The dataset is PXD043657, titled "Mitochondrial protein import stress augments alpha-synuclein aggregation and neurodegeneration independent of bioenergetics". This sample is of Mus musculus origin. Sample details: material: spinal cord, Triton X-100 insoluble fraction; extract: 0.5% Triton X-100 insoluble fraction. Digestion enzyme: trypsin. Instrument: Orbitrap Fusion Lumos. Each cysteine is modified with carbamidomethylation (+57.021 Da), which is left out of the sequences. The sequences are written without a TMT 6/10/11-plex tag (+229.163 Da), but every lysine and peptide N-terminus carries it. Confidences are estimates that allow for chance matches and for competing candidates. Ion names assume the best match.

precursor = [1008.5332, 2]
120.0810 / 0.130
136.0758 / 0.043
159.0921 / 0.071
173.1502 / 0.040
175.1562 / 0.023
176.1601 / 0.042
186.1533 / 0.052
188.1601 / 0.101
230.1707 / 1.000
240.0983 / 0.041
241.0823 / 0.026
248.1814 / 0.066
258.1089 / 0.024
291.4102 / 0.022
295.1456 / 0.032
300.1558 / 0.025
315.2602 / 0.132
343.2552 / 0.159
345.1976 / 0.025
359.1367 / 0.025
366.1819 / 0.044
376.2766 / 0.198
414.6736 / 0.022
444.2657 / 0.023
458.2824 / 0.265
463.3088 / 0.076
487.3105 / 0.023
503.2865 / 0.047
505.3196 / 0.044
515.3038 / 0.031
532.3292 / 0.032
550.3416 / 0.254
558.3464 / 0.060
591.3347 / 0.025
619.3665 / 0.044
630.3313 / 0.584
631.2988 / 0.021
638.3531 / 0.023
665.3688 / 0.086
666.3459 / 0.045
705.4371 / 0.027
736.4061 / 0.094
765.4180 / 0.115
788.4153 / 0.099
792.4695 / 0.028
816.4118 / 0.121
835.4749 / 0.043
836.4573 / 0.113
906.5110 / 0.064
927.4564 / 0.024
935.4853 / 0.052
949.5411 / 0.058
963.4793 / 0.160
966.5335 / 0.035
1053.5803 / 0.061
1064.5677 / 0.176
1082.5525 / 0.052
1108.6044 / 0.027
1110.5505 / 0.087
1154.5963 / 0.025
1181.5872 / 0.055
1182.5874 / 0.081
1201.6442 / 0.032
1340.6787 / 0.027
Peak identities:
* 376.2766 = y1 +K
* 463.3088 = y2 +S
* 550.3416 = y3 +S
* 665.3688 = y4 +D
* 736.4061 = y5 +A
* 835.4749 = y6 +V
* 906.5110 = y7 +A
* 1053.5803 = y8 +F
* 343.2552 = b1 +I
* 458.2824 = b2 +D
* 515.3038 = b3 +G
* 630.3313 = b4 +D
* 816.4118 = b5 +W
* 963.4793 = b6 +F
* 1110.5505 = b7 +F
* 1181.5872 = b8 +A
* 532.3292 = y3-H2O
* 315.2602 = a1
* 487.3105 = a3
* 788.4153 = a5
* 935.4853 = a6
* 1082.5525 = a7
* 295.1456 = FF internal
* 359.1367 = GDW internal
* 366.1819 = FFA internal
* 120.0810 = immonium F
* 159.0921 = immonium W
* 230.1707 = intact tag
Possible identities: {"IDGDWFFAVADSSK": "99%"}
Molecular formula: C88[13C]8H140N18[15N]2O27 | Calculated monoisotopic mass: 2015.0406 Da | Precursor mass error: +5.6 ppm | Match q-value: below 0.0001 | Observed mass: 2015.052 Da | Stretches of unproven order: none
Further peaks fit a co-eluting peptide: LCYVALDFEQEM(ox)ATAASSSSLEK/3 at m/z 1008.84, with b2 503.2865, y2 505.3196, b3 666.3459, y4 705.4371, b4 765.4180, y5 792.4695, b5 836.4573, b6 949.5411, y7 966.5335, b7 1064.5677, y9 1108.6044, b9 1340.6787